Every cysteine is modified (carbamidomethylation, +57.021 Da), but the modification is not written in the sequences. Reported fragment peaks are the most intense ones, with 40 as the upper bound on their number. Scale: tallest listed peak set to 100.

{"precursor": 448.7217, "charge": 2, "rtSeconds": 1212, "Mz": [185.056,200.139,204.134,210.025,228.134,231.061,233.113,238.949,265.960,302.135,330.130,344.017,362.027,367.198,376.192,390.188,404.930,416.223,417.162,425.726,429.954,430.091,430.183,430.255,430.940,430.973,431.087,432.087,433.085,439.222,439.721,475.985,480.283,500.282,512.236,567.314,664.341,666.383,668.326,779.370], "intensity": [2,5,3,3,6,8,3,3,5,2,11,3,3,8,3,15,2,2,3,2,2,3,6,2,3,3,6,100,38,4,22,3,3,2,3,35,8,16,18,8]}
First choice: DDVSIYGK (confidence 99%)
Elemental formula: C39H61N9O15
Calculated mass: 895.4287 Da
Precursor mass error: +0.2 ppm
Intensity explained: 30%
Bonds covered: 5 of 7
Neutral mass: 895.429 Da
Fragment ions: y(2)+ 204.134 | b(2)+ 231.061 | a(3)+ 302.135 | b(3)+ 330.130 | y(3)+ 367.198 | b(4)+ 417.162 | p-H2O++ 439.721 | y(4)+ 480.283 | b(5)-H2O+ 512.236 | y(5)+ 567.314 | y(6)+ 666.383

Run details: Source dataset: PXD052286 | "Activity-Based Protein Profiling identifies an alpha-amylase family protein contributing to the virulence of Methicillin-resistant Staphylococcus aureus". Sample from Staphylococcus aureus. The enzyme used for digestion was trypsin. Fragmentation was carried out by CID, with LTQ Orbitrap as the instrument.